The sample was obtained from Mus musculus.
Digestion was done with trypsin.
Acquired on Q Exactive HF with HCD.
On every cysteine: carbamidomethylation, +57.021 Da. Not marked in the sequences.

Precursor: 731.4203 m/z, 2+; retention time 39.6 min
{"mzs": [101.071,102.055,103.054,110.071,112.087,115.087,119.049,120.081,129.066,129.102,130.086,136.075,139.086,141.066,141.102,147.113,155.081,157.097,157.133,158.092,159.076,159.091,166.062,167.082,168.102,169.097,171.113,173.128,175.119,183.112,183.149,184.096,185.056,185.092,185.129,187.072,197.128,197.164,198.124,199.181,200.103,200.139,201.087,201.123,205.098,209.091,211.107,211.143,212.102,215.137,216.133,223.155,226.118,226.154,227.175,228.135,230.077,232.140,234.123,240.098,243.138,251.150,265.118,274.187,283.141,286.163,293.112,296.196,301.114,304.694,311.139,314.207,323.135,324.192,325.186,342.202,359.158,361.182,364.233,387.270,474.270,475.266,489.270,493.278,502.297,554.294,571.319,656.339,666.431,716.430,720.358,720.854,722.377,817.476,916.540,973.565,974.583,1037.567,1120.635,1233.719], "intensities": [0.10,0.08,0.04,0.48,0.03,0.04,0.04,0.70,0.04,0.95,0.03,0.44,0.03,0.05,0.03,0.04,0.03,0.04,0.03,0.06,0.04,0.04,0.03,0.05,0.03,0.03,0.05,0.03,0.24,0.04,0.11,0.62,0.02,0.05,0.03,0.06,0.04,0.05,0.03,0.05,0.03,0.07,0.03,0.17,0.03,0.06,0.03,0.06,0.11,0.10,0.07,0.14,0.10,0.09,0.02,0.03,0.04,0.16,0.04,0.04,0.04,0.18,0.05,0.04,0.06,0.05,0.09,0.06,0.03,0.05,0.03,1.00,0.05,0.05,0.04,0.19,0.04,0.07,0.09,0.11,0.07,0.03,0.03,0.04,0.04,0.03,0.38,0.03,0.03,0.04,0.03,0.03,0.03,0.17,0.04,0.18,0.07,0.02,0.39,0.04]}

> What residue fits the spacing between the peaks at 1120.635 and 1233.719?
The step is 113.084; leucine or isoleucine (L/I) has residue mass 113.084 and matches it.

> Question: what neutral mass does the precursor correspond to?
1460.826 Da, the result of (m/z minus 1.00728) times 2.

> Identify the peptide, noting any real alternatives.
K[Succinyl]IFGVTTLDIVR - 0.90

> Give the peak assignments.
{"y1": 175.12, "y2": 274.19, "y3": 387.27, "y4": 502.30, "y6": 716.43, "y7": 817.48, "y8": 916.54, "y9": 973.57, "y10": 1120.64, "y11": 1233.72, "b2": 342.20, "b3": 489.27, "y1-NH3": 158.09, "b2-H2O": 324.19, "a1": 201.12, "a2": 314.21, "immonium R-NH3": 112.09, "immonium F": 120.08}

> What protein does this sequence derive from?
Malate dehydrogenase, mitochondrial (Mdh2, P08249), residues 165 to 176.

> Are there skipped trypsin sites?
Missed cleavages: none.